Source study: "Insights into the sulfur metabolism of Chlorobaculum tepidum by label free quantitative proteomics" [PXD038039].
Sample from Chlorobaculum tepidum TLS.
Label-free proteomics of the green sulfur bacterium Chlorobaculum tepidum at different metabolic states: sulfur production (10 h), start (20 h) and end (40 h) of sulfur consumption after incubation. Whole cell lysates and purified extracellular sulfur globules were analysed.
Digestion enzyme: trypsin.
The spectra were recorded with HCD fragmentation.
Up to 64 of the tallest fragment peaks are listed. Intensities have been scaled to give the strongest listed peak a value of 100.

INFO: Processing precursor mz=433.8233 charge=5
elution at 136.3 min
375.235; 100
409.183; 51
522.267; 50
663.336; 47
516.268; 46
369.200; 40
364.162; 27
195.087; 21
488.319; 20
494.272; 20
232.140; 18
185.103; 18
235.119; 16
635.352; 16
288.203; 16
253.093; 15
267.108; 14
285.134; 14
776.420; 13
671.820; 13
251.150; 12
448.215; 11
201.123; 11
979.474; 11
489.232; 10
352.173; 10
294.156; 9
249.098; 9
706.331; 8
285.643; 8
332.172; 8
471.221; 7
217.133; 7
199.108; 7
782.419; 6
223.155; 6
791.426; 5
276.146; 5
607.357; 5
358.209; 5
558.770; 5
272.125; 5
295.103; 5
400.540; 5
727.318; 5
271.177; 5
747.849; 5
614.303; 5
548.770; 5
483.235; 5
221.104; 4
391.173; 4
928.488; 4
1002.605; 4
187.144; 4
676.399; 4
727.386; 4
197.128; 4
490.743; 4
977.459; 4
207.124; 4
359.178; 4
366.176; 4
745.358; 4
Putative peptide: FPEHPHELHLHDSTLSIR
Confidence: good, 90%
Close rivals: none in contention
PTMs: none; Formula: C97H145N29O28; Error: -0.6 ppm; Cleavages seen: 6 of 17; From protein: Alpha-amylase family protein (CT0340, Q8KFI6); Protein positions: 404-421; Organism: Chlorobaculum tepidum; Measured neutral mass: 2164.080 Da; Order not shown by the fragments: F1-L10, S13-T14, I17-R18
Peak labels:
- 288.203: y2
- 375.235: y3
- 488.319: y4
- 676.399: y6
- 791.426: y7
- 928.488: y8
- 745.358: b12++
- 271.177: y2-NH3
- 358.209: y3-NH3
- 217.133: a2
- 364.162: int. PEH
- 366.176: int. LHD
- 614.303: int. PHELH
- 727.318: int. PEHPHE
- 727.386: int. PHELHL
Likely co-fragmented peptide: HGVDILFFHGR (3+), giving b2 195.087, y2 232.140, b3 294.156, y3 369.200, b4 409.183, y4 516.268, b5 522.267, b6 635.352, y5 663.336, y6 776.420, b7 782.419